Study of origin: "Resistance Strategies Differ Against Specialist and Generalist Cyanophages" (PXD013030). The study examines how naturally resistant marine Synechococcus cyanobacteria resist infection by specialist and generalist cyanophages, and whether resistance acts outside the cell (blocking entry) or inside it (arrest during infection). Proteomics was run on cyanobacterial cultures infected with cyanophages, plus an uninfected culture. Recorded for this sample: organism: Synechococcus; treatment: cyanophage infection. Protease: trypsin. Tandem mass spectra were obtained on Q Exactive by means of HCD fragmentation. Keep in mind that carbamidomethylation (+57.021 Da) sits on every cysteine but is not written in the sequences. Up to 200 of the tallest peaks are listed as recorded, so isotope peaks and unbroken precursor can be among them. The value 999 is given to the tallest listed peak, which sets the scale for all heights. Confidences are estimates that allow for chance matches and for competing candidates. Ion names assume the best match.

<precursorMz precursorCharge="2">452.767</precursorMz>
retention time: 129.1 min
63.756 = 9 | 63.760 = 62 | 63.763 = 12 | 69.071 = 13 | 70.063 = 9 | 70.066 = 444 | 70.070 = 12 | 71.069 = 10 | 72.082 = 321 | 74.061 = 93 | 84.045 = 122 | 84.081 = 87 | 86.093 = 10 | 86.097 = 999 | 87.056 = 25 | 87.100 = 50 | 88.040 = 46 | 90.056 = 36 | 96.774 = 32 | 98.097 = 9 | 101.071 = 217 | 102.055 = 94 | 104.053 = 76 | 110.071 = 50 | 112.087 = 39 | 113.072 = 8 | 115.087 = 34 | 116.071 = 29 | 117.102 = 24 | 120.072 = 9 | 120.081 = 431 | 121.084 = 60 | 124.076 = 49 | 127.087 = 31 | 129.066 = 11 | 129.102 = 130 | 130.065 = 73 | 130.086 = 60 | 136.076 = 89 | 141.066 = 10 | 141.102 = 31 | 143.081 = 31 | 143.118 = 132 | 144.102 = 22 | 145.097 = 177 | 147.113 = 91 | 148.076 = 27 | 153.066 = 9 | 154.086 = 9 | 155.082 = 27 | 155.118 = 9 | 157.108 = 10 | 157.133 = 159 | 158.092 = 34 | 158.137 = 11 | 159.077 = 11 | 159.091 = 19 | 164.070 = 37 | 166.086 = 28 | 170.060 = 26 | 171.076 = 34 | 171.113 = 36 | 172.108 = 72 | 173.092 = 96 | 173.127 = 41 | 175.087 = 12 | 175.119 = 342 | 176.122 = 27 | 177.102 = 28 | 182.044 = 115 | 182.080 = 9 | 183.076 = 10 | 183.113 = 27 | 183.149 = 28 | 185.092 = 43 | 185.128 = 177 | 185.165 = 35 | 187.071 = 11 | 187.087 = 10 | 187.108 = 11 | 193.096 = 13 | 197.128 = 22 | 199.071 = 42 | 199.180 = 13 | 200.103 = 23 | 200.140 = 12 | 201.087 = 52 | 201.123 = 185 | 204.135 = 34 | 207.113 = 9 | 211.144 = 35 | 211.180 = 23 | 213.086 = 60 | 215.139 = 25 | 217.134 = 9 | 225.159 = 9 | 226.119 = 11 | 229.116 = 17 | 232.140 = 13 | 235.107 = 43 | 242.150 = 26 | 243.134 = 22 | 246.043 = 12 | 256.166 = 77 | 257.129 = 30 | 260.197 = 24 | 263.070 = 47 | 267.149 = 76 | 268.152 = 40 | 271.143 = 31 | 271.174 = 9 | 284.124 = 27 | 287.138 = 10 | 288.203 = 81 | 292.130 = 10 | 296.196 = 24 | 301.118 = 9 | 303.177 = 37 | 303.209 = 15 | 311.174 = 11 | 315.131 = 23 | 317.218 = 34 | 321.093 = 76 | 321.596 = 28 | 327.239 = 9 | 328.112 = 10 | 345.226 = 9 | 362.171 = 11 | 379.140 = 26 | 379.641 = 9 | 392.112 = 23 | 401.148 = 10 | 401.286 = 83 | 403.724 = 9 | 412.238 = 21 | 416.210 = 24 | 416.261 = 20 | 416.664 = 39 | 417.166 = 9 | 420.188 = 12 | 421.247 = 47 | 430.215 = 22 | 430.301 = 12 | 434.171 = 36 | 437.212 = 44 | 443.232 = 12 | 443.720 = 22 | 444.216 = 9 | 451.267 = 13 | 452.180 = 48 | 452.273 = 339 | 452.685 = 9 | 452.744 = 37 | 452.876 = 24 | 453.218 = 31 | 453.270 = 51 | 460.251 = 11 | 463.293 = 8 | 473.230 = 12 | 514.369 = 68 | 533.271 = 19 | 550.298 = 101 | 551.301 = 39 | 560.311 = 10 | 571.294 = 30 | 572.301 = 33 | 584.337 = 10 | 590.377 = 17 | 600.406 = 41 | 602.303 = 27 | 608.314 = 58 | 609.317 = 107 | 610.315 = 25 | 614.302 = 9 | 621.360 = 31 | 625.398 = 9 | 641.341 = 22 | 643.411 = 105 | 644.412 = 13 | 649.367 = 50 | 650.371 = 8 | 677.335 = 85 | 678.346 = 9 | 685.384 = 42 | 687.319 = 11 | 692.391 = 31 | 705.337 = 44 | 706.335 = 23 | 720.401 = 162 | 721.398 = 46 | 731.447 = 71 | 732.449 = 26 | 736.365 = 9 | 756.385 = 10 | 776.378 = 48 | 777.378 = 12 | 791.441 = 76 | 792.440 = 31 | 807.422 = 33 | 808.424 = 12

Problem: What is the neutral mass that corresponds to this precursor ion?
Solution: The expression (m/z − 1.00728) × 2 evaluates to 903.519 Da.

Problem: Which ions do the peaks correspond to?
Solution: {"72.082": "Imm-V", "86.097": "Imm-L/I", "87.100": "Imm-L/I 13C", "88.040": "Imm-D", "112.087": "Imm-R-NH3", "120.081": "Imm-F", "121.084": "Imm-F 13C", "157.108": "y1-H2O", "157.133": "a2", "158.092": "y1-NH3", "158.137": "a2 13C", "175.119": "y1", "176.122": "y1 13C", "185.128": "b2", "242.150": "internal AAV", "256.166": "b3", "420.188": "y3-NH3", "437.212": "y3", "533.271": "y4-NH3", "550.298": "y4", "551.301": "y4 13C", "649.367": "y5", "650.371": "y5 13C", "720.401": "y6", "791.441": "y7", "792.440": "y7 13C"}

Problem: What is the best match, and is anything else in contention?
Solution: IAAVLFDR (confidence 99%)

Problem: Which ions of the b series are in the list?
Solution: b2 and b3.

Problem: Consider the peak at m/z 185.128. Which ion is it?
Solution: What appears at m/z 185.128 is b2, namely the first 2 residues (IA), charge 1+.

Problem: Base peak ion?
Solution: The identity of the m/z 86.097 peak is Imm-L/I: the immonium ion of leucine or isoleucine.

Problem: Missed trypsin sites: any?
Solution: There are none.